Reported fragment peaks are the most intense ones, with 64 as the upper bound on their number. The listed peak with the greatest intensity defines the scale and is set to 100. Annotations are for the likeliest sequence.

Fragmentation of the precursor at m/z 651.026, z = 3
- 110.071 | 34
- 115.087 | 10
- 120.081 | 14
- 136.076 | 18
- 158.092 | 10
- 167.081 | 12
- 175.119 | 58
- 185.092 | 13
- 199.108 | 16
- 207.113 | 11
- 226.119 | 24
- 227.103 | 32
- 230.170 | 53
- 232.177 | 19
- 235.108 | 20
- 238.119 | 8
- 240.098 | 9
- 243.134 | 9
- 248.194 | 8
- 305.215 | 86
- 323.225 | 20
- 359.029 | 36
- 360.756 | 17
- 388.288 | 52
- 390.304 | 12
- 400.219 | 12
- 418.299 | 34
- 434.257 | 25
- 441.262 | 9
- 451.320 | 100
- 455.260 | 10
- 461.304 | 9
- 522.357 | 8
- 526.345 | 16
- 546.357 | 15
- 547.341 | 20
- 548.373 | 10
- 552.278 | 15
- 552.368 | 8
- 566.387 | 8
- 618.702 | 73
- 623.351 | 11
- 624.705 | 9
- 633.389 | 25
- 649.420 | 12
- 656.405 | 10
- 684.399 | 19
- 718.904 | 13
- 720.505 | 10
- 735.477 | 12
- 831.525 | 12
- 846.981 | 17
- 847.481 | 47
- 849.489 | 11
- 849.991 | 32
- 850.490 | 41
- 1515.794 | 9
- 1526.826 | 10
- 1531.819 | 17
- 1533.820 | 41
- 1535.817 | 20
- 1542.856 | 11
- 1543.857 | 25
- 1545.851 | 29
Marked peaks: y1 +R at 175.119, y3 +LK(+304.21) at 720.505, y3++ at 360.756, b1 +(+304.21)-I at 418.299, b2 +Q at 546.357, y1-NH3 at 158.092, b3-H2O at 656.405, a1 at 390.304, immonium F at 120.081, tag ion at 305.215
Best hit: (+304.21)-IQQQFS(+79.97)DLK(+304.21)R [90%]
Modified residues: a TMTpro tag on the N-terminus, phosphorylation on S6 and a TMTpro tag on K9
Monoisotopic mass: 1950.0585 Da
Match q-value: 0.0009
Neutral mass: 1950.056 Da
Residues the ladder does not order: Q3-D7, L8-K9

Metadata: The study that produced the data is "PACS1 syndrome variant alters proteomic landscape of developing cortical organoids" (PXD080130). The sample was taken from Homo sapiens. The sample: material: cortical organoids. Digested with trypsin. Data were collected with HCD fragmentation on Orbitrap Fusion Lumos.